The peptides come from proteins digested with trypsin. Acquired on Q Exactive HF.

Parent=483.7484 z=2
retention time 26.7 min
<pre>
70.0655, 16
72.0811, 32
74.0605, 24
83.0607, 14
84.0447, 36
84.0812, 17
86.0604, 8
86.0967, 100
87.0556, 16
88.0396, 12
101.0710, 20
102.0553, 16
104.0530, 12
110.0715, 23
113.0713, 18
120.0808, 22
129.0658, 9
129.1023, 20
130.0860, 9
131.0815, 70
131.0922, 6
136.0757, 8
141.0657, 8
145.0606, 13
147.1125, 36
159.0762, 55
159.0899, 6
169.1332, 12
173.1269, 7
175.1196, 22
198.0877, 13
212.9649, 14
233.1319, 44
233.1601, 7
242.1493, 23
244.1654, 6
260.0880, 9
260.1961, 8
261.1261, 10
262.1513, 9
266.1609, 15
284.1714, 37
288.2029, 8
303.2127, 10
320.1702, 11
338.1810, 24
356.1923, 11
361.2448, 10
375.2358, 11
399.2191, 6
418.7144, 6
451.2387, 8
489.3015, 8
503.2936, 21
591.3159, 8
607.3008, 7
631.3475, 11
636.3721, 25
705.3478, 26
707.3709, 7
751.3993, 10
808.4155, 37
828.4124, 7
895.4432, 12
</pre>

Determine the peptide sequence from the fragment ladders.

The neutral mass calculated from the precursor m/z 483.7484 and charge 2+ is 965.482 Da.

y series, read from the C-terminus, beginning at water plus a proton (19.018):
y1 147.1125: +128.0947 = K
y2 260.1961: +113.0836 = L/I
y3 361.2448: +101.0487 = T
y4 489.3015: +128.0567 = Q
y5 636.3721: +147.0706 = F
y6 751.3993: +115.0272 = D
y7 808.4155: +57.0162 = G
y8 895.4432: +87.0277 = S
Whole peptide (MH+) minus the last y ion: 71.05 = A

This spectrum was matched to ASGDFQTIK, which has a computed mass of 965.482 Da. The ladders do not distinguish L from I.

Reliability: 0.99
Peak annotations: 74.0605 is immonium T | 84.0447 is immonium Q-NH3 | 84.0812 is immonium K-NH3 | 86.0967 is immonium L/I | 88.0396 is immonium D | 101.0710 is immonium Q | 120.0808 is immonium F | 129.1023 is y1-H2O | 130.0860 is y1-NH3 | 131.0815 is a2 | 141.0657 is b2-H2O | 147.1125 is y1 | 159.0762 is b2 | 198.0877 is b3-H2O | 260.0880 is int SGD | 260.1961 is y2 | 361.2448 is y3 | 489.3015 is y4 | 636.3721 is y5 | 751.3993 is y6 | 808.4155 is y7 | 895.4432 is y8